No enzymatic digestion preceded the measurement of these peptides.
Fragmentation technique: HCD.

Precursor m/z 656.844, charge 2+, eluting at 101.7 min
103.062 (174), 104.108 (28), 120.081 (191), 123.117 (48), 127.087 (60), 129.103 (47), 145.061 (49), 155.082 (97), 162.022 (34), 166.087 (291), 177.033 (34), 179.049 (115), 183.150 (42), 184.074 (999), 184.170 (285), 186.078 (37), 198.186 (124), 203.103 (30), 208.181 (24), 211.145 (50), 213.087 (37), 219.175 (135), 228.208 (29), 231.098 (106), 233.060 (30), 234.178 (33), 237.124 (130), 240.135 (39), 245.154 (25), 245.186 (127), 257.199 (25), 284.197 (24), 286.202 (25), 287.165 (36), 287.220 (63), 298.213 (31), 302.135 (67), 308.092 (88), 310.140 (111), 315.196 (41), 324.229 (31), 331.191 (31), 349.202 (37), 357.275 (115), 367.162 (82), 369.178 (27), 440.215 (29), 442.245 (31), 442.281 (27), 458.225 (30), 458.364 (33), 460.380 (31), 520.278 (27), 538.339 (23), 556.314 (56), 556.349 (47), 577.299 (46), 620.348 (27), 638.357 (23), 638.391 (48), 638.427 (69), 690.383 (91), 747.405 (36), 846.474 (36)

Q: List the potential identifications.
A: GPPDPILGVTEAF, 0.99

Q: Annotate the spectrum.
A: 120.08 [imm(F)] | 127.09 [a2] | 155.08 [b2] | 166.09 [y1] | 237.12 [y2] | 284.20 [ILG internal] | 302.14 [TEA internal] | 310.14 [PPD internal] | 324.23 [PIL internal] | 367.16 [b4] | 520.28 [PPDPI internal] | 577.30 [b6] | 690.38 [b7] | 747.41 [b8] | 846.47 [b9]

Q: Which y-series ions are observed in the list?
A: y1 and y2.

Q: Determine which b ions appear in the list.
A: b2, b4, b6, b7, b8 and b9.

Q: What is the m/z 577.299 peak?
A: The ion at m/z 577.299 is b6, corresponding to the first 6 residues (GPPDPI), charge 1+.